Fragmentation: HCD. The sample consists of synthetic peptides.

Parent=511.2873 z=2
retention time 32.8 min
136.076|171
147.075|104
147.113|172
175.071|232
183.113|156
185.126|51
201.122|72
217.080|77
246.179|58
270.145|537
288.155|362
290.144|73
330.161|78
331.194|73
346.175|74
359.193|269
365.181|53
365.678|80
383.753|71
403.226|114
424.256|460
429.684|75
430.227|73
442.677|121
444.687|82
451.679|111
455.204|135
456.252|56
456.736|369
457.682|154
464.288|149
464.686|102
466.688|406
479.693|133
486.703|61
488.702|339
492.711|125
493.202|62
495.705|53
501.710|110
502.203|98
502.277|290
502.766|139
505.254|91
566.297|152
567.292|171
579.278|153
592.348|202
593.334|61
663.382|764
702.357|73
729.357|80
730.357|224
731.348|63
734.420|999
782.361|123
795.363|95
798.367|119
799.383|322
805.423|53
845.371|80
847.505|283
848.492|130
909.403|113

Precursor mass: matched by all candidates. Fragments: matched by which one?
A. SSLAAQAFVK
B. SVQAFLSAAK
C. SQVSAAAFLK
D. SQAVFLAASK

Final answer: A, SSLAAQAFVK.

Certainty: 0.99
Peak assignments: 734.420 y7 | 663.382 y6 | 270.145 b3-18 | 424.256 y8^2 | 288.155 b3 | 847.505 y8 | 359.193 b4 | 175.071 b2 | 592.348 y5 | 147.113 y1 | 183.113 int. SL-18 | 464.288 y4 | 147.075 a2 | 430.227 b5 | 201.122 int. SL | 246.179 y2